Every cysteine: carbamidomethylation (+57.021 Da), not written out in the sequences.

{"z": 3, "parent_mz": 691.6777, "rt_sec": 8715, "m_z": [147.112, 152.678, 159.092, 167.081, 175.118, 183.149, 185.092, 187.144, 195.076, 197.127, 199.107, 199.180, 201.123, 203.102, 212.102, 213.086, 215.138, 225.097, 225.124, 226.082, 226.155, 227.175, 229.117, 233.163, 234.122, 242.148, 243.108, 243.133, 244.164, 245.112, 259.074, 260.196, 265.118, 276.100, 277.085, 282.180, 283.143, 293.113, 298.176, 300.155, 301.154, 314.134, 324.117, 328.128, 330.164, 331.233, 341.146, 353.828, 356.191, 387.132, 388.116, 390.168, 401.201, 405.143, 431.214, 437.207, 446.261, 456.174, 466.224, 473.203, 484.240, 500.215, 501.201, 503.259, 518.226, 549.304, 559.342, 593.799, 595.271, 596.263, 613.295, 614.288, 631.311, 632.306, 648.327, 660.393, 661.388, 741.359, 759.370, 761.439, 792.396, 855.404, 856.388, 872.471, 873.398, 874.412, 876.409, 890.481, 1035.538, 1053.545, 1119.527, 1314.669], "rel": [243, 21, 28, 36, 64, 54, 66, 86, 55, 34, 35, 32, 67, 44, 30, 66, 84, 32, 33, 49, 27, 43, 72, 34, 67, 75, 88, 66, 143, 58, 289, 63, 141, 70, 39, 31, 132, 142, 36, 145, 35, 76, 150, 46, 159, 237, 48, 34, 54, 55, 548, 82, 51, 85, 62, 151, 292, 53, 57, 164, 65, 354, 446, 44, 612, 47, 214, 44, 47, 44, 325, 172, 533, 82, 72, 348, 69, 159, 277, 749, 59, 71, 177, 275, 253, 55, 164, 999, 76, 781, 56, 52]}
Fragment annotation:
* 147.112 = y(1)+
* 260.196 = y(2)+
* 331.233 = y(3)+
* 446.261 = y(4)+
* 559.342 = y(5)+
* 660.393 = y(6)+
* 761.439 = y(7)+
* 890.481 = y(8)+
* 1053.545 = y(9)+
* 276.100 = b(2)+
* 405.143 = b(3)+
* 518.226 = b(4)+
* 631.311 = b(5)+
* 759.370 = b(6)+
* 872.471 = y(8)-H2O+
* 1035.538 = y(9)-H2O+
* 212.102 = b(2)-CH4SO+
* 259.074 = b(2)-NH3+
* 341.146 = b(3)-CH4SO+
* 387.132 = b(3)-H2O+
* 388.116 = b(3)-NH3+
* 500.215 = b(4)-H2O+
* 501.201 = b(4)-NH3+
* 613.295 = b(5)-H2O+
* 614.288 = b(5)-NH3+
* 741.359 = b(6)-H2O+
* 855.404 = b(7)-H2O+
* 856.388 = b(7)-NH3+
* 185.092 = int. TT-H2O
* 187.144 = int. TL-CO
* 197.127 = int. TL-H2O
* 199.180 = int. LL-CO
* 201.123 = int. LD-CO
* 203.102 = int. TT
* 215.138 = int. TL
* 225.124 = int. EL-H2O
* 227.175 = int. LL
* 229.117 = int. LD
* 242.148 = int. LQ
* 243.108 = int. QN
* 243.133 = int. EL
* 265.118 = int. YE-CO
* 277.085 = int. M[Oxidation]E
* 293.113 = int. YE
* 300.155 = int. LDA
* 330.164 = int. TLD
* 356.191 = int. LQN
* 390.168 = int. M[Oxidation]EL
* 401.201 = int. TLDA
* 431.214 = int. TTLD
* 503.259 = int. LQNF
Candidates, best first: {"QM[Oxidation]ELLQNFYETTLDALK": "99%"}
PTMs: oxidation on M2; Calculated monoisotopic mass: 2072.0136 Da; Backbone bonds with an ion: 14 of 16; Taxon: Mytilus edulis; Order not shown by the fragments: Q1-M2, N7-F8

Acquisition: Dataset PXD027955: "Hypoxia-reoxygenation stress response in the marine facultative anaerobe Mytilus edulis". Species sampled: Mytilus edulis. Digested with trypsin. Data acquired on Q Exactive.